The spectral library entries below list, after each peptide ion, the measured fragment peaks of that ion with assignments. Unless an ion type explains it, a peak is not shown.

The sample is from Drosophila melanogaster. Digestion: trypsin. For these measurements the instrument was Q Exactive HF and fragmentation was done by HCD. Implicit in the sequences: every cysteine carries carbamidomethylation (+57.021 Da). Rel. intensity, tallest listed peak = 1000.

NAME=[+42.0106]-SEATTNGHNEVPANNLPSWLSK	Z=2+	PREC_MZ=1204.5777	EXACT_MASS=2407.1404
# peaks
1182.50  1000 (b11)
717.39  910 (y6)
1226.65  777 (y11)
1083.43  394 (b10)
1691.77  215 (b16)
840.35  162 (b8)
1165.48  158 (b11-NH3)
234.14  143 (y2)
1196.06  135 (p-NH3 2+)
954.39  127 (b9)
371.17  121 (int(PSW))
1568.79  110 (y14)
1674.73  107 (b16-NH3)
347.23  102 (y3)
533.31  99 (y4)
353.16  99 (int(PSW-H2O))
1164.48  97 (b11-H2O)
1209.62  97 (y11-NH3)
1325.71  93 (y12)
1578.67  91 (b15)
330.13  82 (b3)
812.35  81 (a8)
514.21  78 (b5-H2O)
510.26  77 (int(PANNL))
484.25  75 (int(LPSW))
830.48  74 (y7)
703.29  71 (b7)
1058.55  69 (y9)
1066.41  66 (b10-NH3)
1762.86  61 (y16)
1065.42  43 (b10-H2O)
699.39  41 (y6-H2O)
944.52  37 (y8)
1350.58  34 (b13)
1195.55  33 (p-H2O 2+)
241.08  30 (b2-H2O)
937.37  29 (b9-NH3)
413.17  28 (b4-H2O)
1454.78  27 (y13)
397.18  27 (int(PANN))
1464.66  26 (b14)
846.39  26 (b16 2+)
$$$$
Probability correct: 99%

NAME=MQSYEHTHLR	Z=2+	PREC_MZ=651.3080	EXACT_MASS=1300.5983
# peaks
1042.51  1000 (y8)
104.05  747 (Imm-M)
663.37  553 (y5)
175.12  517 (y1)
260.11  442 (b2)
792.42  417 (y6)
526.31  310 (y4)
136.08  238 (Imm-Y)
425.26  235 (y3)
243.08  202 (b2-NH3)
955.47  201 (y7)
347.14  201 (b3)
110.07  192 (Imm-H)
521.75  185 (y8 2+)
577.78  113 (y9-NH3 2+ isotope)
577.28  113 (y9-NH3 2+)
288.20  108 (y2)
329.13  98 (b3-H2O)
576.78  90 (y9-H2O 2+)
642.30  87 (p-H2O 2+)
1024.49  84 (y8-H2O)
239.11  68 (int(HT))
323.18  65 (y5-H2O 2+)
101.07  55 (Imm-Q)
1170.58  53 (y9)
387.71  51 (y6-H2O 2+)
$$$$
Probability correct: 99%

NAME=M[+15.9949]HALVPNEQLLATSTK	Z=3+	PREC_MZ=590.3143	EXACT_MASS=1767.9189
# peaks
147.11  1000 (y1)
129.10  692 (y1-H2O)
568.29  550 (b5)
130.09  320 (y1-NH3)
620.36  261 (y6)
469.22  245 (b4)
507.28  211 (y5)
733.45  124 (y7)
356.14  123 (b3)
285.10  114 (b2)
335.19  107 (y3)
248.16  105 (y2)
333.18  57 (b6 2+)
540.29  55 (a5)
436.24  51 (y4)
$$$$
Probability correct: 99%